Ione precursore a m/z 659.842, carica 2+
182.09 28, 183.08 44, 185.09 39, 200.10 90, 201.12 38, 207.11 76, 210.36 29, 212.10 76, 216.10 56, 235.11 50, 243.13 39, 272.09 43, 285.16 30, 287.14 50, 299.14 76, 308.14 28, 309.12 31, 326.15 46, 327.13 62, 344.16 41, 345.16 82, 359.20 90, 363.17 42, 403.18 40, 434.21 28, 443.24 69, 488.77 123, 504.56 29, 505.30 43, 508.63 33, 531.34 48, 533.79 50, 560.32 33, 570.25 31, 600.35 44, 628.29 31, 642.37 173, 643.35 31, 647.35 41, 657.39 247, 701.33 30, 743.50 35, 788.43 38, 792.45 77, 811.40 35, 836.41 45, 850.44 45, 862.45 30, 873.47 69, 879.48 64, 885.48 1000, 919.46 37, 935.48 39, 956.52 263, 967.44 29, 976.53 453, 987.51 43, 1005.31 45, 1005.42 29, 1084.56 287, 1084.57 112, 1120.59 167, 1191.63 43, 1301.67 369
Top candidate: FSQAPSTQISPR
Probability: 99%
PTMs: none
Formula: C57H91N17O19
Calculated monoisotopic mass: 1317.6677 Da
Intensity explained: 36%
Protein's organism: Saccharomyces cerevisiae
Observed mass: 1317.669 Da
Order not shown by the fragments: F1-S2, S6-T7, Q8-I9, S10-R12
Ions assigned:
ion	m/z
y3	359.20
y5	600.35
y7	788.43
y8	885.48
y8++	443.24
y9	956.52
y10	1084.57
b2	235.11
b3	363.17
b4	434.21
y10-H2O++	533.79
b3-H2O	345.16
b7-H2O	701.33
a2	207.11
internal-SQA	287.14

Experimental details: Sampled organism(s): Saccharomyces cerevisiae. The sample: material: affinity pull-down eluate. Digest: trypsin. The mass spectrometer was Orbitrap Fusion Lumos. Processing: isotope clusters collapsed and converted to charge 1; other peaks left as measured.